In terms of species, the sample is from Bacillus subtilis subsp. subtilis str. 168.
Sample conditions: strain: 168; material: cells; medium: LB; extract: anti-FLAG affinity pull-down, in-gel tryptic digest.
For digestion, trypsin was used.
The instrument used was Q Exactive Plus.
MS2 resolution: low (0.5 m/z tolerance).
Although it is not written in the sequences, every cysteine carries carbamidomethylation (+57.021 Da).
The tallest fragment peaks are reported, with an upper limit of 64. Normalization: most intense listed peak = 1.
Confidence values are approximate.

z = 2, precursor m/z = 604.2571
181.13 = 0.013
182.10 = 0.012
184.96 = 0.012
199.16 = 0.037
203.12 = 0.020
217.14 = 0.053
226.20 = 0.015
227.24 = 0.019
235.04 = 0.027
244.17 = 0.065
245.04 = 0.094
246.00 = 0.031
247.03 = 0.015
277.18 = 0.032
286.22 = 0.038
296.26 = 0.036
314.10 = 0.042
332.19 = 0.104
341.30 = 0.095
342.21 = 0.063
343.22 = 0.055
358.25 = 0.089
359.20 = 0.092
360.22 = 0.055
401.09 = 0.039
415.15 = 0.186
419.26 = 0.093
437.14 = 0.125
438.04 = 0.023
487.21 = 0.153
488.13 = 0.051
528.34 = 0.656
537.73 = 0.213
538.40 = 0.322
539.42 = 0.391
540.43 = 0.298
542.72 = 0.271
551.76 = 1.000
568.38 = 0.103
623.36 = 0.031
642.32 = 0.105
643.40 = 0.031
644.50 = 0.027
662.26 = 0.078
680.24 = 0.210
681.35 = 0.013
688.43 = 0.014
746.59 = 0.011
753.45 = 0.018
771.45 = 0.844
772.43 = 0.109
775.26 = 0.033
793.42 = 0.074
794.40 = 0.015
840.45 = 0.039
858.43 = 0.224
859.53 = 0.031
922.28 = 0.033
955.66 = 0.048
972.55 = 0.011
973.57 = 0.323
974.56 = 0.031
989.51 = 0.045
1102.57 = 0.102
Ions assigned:
mz,ion
235.04,y2 +ES
437.14,y4 +SN(deam)
623.36,y6 +GE
680.24,y7 +G
793.42,y8 +I
922.28,y9 +E
286.22,b2 +RE
415.15,b3 +E
528.34,b4 +I
642.32,b6 +GG
771.45,b7 +E
858.43,b8 +S
973.57,b9 +N(deam)
487.21,b9(2+)
1102.57,b10 +E
551.76,b10(2+)
217.14,y2-H2O
332.19,y3-H2O
419.26,y4-H2O
662.26,y7-H2O
775.26,y8-H2O
568.38,b5-NH3
840.45,b8-H2O
438.04,y4 isotope
643.40,b6 isotope
681.35,y7 isotope
772.43,b7 isotope
794.40,y8 isotope
859.53,b8 isotope
974.56,b9 isotope
Interpretation: REEIGGESN(deam)ES
Confidence: confident
Modified residues: deamidation on N9; Cleavages seen: 9 of 10; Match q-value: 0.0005; Source protein: Large ribosomal subunit protein uL16 (rplP, P14577); Residues: 134-144; Organism: Bacillus subtilis